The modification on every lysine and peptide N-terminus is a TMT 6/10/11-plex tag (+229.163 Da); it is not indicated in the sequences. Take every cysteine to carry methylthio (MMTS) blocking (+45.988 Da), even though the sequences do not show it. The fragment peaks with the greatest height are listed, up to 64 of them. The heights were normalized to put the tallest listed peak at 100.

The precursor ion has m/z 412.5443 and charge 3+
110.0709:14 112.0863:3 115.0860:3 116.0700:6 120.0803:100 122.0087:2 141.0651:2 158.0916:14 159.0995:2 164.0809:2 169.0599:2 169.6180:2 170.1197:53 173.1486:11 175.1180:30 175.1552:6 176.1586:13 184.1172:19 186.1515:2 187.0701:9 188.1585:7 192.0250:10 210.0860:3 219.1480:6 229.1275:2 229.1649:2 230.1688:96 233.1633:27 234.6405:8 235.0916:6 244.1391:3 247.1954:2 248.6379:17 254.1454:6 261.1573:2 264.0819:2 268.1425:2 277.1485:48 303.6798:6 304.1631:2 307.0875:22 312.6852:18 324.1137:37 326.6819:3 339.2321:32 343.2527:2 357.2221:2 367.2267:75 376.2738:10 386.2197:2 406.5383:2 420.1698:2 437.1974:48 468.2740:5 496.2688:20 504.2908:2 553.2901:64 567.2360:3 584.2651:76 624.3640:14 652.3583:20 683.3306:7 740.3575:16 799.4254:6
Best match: HEGVFICR [high]
Calculated mass: 1234.6154 Da
Cleavages seen: 7 of 7
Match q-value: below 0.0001
Observed mass: 1234.611 Da
Annotation:
110.0709 14 imm H
112.0863 3 imm R-NH3
115.0860 3 ?
116.0700 6 ?
120.0803 100 imm F
122.0087 2 ?
141.0651 2 ?
158.0916 14 y1-NH3
159.0995 2 ?
164.0809 2 ?
169.0599 2 int(EG-H2O)
169.6180 2 ?
170.1197 53 ?
173.1486 11 ?
175.1180 30 y1
175.1552 6 ?
176.1586 13 ?
184.1172 19 b1++
186.1515 2 ?
187.0701 9 int(EG)
188.1585 7 ?
192.0250 10 ?
210.0860 3 ?
219.1480 6 ?
229.1275 2 ?
229.1649 2 ?
230.1688 96 intact tag
233.1633 27 int(FI-CO)
234.6405 8 ?
235.0916 6 ?
244.1391 3 ?
247.1954 2 ?
248.6379 17 b2++
254.1454 6 ?
261.1573 2 int(FI)
264.0819 2 ?
268.1425 2 b3-H2O++
277.1485 48 b3++
303.6798 6 ?
304.1631 2 int(GVF)
307.0875 22 y2-NH3
312.6852 18 ?
324.1137 37 y2
326.6819 3 b4++
339.2321 32 a1
343.2527 2 ?
357.2221 2 ?
367.2267 75 b1
376.2738 10 ?
386.2197 2 ?
406.5383 2 p-H2O+++
420.1698 2 y3-NH3
437.1974 48 y3
468.2740 5 a2
496.2688 20 b2
504.2908 2 ?
553.2901 64 b3
567.2360 3 y4-NH3
584.2651 76 y4
624.3640 14 a4
652.3583 20 b4
683.3306 7 y5
740.3575 16 y6
799.4254 6 b5

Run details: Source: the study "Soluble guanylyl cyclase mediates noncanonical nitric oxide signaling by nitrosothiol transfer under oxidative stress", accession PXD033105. Organisms in this study: Mus musculus and Rattus norvegicus. The study asks how soluble guanylyl cyclase (GC1) alpha subunit transfers nitrosothiols to other proteins (transnitrosation) under oxidative stress, including to oxidized thioredoxin 1 and RhoA. Cysteine S-nitrosation targets were identified by TMT-labelled quantitative proteomics with biotin-switch enrichment of modified peptides. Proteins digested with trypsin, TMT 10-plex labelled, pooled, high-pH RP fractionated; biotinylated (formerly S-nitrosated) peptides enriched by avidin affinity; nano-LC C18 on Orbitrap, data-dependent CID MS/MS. Enzymatic digestion was performed using trypsin. The instrument used was Q Exactive HF.